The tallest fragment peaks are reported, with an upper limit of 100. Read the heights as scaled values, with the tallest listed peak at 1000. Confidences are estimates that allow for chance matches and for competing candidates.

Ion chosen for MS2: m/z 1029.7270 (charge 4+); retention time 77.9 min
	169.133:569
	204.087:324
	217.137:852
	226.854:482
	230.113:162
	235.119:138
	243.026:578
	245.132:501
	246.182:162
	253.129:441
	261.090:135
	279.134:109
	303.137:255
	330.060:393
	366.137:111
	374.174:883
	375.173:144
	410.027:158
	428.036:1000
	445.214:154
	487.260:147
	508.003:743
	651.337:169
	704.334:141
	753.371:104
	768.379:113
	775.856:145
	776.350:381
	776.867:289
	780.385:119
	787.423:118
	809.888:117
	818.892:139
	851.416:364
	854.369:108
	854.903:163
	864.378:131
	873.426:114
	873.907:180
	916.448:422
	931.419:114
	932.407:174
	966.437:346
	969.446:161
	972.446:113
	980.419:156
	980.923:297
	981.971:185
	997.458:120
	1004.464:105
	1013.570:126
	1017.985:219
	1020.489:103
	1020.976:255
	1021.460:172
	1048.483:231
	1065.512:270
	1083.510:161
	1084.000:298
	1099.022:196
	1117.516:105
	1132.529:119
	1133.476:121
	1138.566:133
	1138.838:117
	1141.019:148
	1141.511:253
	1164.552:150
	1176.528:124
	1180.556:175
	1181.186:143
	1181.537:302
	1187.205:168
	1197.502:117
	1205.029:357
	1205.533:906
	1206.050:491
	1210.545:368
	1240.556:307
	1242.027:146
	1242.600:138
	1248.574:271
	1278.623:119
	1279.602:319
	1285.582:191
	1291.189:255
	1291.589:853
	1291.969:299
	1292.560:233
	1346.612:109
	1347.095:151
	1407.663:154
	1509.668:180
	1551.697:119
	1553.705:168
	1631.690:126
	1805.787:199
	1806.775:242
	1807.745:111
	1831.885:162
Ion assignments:
a_2+	217.137
internal TAG	230.113
b_2+	245.132
y_2+	246.182
b_3+	374.174
internal MEIA	445.214
b_4+	487.260
y_5+	651.337
b_12++	704.334
b_13++	768.379
y_6+	780.385
b_14-H2O++	809.888
b_14++	818.892
y_7+	851.416
y_15++	854.903
b_16-H2O++	873.907
y_8+	966.437
y_18++	1004.464
y_9-NH3+	1048.483
y_9+	1065.512
y_20++	1083.510
y_21++	1141.019
y_21++ iso1	1141.511
y_22++	1176.528
y_23++	1205.029
y_23++ iso1	1205.533
y_34+++	1210.545
y_24++	1240.556
b_11+	1278.623
y_11+	1279.602
y_26-NH3++	1346.612
b_12+	1407.663
y_13+	1509.668
y_16-NH3+	1805.787
y_16-NH3+ iso1	1806.775
Peptide: LMEIAQQQHAQQ(+0.98)QTAGADASANNAKDDDVVDAEFEEVK (65%); else LMEIAQQ(+0.98)QHAQQQTAGADASANNAKDDDVVDAEFEEVK (10%); else LMEIAQ(+0.98)QQHAQQQTAGADASANNAKDDDVVDAEFEEVK (10%); else LMEIAQQQ(+0.98)HAQQQTAGADASANNAKDDDVVDAEFEEVK (5%)
Protein match: Chaperone protein DnaK (dnaK, P0A6Z0)
Protein positions: 598-635
Species: Escherichia coli
Precursor neutral mass: 4114.879 Da

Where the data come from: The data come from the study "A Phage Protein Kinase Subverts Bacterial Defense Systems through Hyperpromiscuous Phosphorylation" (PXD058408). Source organism: Escherichia coli. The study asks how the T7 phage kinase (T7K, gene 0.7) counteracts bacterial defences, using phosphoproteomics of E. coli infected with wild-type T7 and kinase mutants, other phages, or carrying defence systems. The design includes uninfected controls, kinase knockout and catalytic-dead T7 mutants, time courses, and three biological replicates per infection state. Experimental condition: material: cells. The sample was digested using trypsin. Fragmentation was done with HCD.